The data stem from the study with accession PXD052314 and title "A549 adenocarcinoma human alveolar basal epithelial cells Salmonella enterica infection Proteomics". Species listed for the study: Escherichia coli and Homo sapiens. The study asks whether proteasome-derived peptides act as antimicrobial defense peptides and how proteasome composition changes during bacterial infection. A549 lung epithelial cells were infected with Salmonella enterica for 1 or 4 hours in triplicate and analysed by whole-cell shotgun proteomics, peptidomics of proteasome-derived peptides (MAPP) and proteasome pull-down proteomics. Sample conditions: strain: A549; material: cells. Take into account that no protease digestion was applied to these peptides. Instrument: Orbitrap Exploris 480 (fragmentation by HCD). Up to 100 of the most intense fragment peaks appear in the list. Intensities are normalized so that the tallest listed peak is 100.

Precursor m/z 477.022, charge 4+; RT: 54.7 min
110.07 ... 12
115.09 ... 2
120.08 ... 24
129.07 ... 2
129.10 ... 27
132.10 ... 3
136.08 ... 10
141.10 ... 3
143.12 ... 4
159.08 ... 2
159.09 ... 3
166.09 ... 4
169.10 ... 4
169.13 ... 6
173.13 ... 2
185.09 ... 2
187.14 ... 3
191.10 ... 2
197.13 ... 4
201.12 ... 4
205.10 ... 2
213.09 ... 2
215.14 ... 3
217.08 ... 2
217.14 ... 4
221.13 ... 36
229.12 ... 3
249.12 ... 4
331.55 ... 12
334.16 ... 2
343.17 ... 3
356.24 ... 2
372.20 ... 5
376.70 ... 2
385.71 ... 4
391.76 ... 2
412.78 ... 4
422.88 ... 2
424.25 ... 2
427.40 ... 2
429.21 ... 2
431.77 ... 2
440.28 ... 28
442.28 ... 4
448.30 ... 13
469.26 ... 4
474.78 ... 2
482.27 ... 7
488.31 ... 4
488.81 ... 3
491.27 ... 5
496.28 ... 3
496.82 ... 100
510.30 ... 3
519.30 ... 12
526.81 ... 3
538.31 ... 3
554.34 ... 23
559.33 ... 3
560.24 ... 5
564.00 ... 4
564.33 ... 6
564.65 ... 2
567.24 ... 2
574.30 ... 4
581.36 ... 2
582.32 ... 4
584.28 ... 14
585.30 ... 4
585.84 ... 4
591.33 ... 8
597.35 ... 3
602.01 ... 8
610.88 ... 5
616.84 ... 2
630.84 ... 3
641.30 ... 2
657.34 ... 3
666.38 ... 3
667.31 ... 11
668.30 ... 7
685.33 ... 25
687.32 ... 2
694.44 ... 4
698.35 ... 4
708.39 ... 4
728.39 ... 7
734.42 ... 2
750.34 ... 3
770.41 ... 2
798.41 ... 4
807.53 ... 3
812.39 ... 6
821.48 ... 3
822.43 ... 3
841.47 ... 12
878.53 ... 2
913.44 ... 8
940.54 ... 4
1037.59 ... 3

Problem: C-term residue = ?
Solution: Leucine or isoleucine (L/I).

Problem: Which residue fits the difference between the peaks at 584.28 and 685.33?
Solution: The spacing comes out at 101.05. That corresponds to threonine (T), residue mass 101.05.

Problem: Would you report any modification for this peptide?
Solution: None.

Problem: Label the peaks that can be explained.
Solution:
y1 +L: 132.10
y4 +PGR: 442.28
y7++ +LLR: 412.78
y8++ +A: 448.30
y9++ +P: 496.82
y9+++: 331.55
y10++ +D: 554.34
y11++ +L: 610.88
y15+++: 564.00
y16+++ +N: 602.01
b3 +TNR: 372.20
b5 +PD: 584.28
b6 +T: 685.33
b6++: 343.17
b7 +L: 798.41
b8 +D: 913.44
y6-NH3: 694.44
y7-NH3: 807.53
y9-NH3++: 488.31
b6-H2O: 667.31
b6-NH3: 668.30
b6-H2O++: 334.16
a6: 657.34
a7: 770.41
internal-PA-CO: 141.10
internal-PA: 169.10
internal-PD-CO: 185.09
internal-TL-CO: 187.14
internal-TL-H2O: 197.13
internal-LD-CO: 201.12
internal-PD: 213.09
internal-TL: 215.14
internal-DT: 217.08
internal-LD: 229.12
y15+++ iso1: 564.33

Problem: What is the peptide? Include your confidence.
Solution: TNRPDTLDPALLRPGRL (prob. 99%)